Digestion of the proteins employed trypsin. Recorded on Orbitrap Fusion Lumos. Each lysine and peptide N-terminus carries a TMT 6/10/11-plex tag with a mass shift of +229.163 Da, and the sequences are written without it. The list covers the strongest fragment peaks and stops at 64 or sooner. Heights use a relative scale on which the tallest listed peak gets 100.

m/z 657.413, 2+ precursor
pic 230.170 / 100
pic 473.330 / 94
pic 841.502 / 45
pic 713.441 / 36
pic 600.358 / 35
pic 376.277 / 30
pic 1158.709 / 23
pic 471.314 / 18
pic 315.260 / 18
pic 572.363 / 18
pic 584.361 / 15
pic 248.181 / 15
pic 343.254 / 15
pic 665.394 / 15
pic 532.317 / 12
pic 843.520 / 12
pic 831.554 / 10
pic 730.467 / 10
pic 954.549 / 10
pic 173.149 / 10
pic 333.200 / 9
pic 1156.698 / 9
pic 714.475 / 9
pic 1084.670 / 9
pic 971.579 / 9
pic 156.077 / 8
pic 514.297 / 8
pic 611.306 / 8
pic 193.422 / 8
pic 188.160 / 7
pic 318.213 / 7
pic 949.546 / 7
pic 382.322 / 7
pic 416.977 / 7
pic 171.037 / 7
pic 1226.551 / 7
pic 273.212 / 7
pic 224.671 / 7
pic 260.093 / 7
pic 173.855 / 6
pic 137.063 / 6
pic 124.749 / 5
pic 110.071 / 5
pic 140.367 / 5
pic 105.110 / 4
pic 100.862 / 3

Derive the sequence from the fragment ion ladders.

The precursor has m/z 657.413 and charge 2+, which gives a neutral mass of 1312.811 Da.

y ions in order from the C-terminus, measured from water plus a proton (19.018):
y1 376.277: +357.259 = K(+229.16)
y2 473.330: +97.053 = P
y4 714.475: +241.145 = tentatively L/I + Q, order unknown
y5 843.520: +129.045 = E
y6 971.579: +128.059 = Q
Spacing between the final y ion and MH+: 342.24 = L/I with the terminal +229.16

From the N-terminus, the b series, with one proton (1.007) as its origin:
b1 343.254: +342.247 = L/I with the terminal +229.16
b2 471.314: +128.060 = Q
b3 600.358: +129.044 = E
b4 713.441: +113.083 = L/I
b5 841.502: +128.061 = Q
From the last b ion to the whole peptide (MH+, less water): 454.31 = tentatively K(+229.16) + P, order unknown

The peptide in the match is IQELQPK, at 1312.812 Da by calculation. The ladders do not distinguish L from I.

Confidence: 99%
Peak labels: cleaved tag 230.17, y2 473.33, b5 841.50, b4 713.44, b3 600.36, y1 376.28, b2 471.31, a1 315.26, a3 572.36, y3-NH3 584.36, b1 343.25, y5 843.52, y6-NH3 954.55, y4 714.48, y6 971.58